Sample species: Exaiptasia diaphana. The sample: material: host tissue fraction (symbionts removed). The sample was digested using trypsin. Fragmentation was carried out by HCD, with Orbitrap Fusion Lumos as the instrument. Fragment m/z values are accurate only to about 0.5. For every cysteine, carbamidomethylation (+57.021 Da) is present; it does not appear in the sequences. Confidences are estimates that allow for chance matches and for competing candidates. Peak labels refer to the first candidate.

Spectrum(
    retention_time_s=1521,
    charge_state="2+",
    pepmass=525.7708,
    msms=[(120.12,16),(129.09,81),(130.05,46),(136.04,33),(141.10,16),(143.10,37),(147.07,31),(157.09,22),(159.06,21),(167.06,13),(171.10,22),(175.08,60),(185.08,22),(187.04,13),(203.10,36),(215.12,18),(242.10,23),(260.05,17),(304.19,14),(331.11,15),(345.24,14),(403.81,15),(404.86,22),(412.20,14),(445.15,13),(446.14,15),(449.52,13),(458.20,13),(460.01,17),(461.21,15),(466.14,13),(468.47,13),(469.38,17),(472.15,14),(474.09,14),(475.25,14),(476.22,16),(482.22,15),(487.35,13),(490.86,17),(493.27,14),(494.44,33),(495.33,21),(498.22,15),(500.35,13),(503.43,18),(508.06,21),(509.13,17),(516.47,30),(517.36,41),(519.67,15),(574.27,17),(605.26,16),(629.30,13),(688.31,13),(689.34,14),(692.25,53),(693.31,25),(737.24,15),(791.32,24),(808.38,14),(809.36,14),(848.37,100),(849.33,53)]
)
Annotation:
m/z 129.09: y1-H2O
m/z 147.07: y1
m/z 175.08: a2
m/z 185.08: b2-H2O
m/z 203.10: b2
m/z 242.10: b3-H2O or y2-H2O
m/z 260.05: b3
m/z 331.11: a4
m/z 446.14: b5
m/z 458.20: y4-H2O
m/z 475.25: y9++
m/z 476.22: y4
m/z 605.26: y5
m/z 692.25: y6
m/z 693.31: y6 isotope
m/z 791.32: b8 or y7
m/z 848.37: y8
m/z 849.33: y8 isotope
Proposed peptide: TTGVSEESLK (high, 99%)
Elemental formula: C43H75N11O19
Monoisotopic mass: 1049.5241 Da
Precursor mass error: +2.8 ppm
Order not fixed by the main ion series: E7-L9